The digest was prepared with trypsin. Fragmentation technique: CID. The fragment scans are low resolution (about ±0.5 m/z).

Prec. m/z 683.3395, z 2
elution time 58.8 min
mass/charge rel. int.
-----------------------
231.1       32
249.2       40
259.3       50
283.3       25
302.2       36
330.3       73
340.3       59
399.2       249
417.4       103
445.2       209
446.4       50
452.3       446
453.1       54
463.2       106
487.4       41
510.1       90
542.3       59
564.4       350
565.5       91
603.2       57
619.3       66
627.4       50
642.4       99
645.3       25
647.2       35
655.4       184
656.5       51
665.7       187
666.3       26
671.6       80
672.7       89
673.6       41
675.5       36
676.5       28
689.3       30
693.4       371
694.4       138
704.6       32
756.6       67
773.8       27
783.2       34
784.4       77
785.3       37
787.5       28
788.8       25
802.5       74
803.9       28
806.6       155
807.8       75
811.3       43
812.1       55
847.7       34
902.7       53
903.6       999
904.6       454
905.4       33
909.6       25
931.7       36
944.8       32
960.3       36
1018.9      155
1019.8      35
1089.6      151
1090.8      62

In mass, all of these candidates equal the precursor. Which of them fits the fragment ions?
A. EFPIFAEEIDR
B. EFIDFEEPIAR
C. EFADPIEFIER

Answer: C, EFADPIEFIER. b and y ions that find a matching peak: 3 for A, 2 for B and 13 for C.

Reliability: 0.99
Ion assignments: 249.2 -> a2, 259.3 -> b2-H2O, 330.3 -> b3-H2O, 417.4 -> y3, 445.2 -> b4-H2O, 446.4 -> b4-H2O M+1, 452.3 -> y7++, 463.2 -> b4, 510.1 -> y8++, 542.3 -> b5-H2O, 564.4 -> y4, 565.5 -> y4 M+1, 655.4 -> b6-H2O, 656.5 -> b6-H2O M+1, 675.5 -> y5-H2O, 693.4 -> y5, 694.4 -> y5 M+1, 784.4 -> b7-H2O, 785.3 -> b7-H2O M+1, 802.5 -> b7, 806.6 -> y6, 807.8 -> y6 M+1, 903.6 -> y7, 904.6 -> y7 M+1, 1089.6 -> y9, 1090.8 -> y9 M+1